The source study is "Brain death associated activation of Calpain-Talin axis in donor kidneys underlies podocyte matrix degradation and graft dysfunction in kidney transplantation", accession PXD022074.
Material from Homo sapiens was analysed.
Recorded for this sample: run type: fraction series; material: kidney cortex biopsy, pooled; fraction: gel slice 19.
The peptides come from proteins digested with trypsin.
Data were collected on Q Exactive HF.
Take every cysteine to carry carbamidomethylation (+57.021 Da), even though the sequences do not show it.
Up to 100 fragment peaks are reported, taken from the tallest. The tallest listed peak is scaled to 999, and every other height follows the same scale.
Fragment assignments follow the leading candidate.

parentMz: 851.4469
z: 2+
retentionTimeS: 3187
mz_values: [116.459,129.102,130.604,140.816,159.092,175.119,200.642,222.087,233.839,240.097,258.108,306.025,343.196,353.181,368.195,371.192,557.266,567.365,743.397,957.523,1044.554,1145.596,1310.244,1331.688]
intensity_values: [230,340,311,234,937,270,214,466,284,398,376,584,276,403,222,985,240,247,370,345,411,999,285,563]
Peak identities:
mz,ion
129.10,y1-H2O+
159.09,imm. W
240.10,b2-H2O+
258.11,b2+
343.20,a3+
353.18,b3-H2O+
371.19,b3+
557.27,b4+
743.40,y7+
957.52,y9+
1044.55,y10+
1145.60,y11+
1331.69,y12+
Interpretation: [Acetyl]-QSIWTSTISSHLATK
Confidence: low, 40%
Also possible: anything else [low, 60%]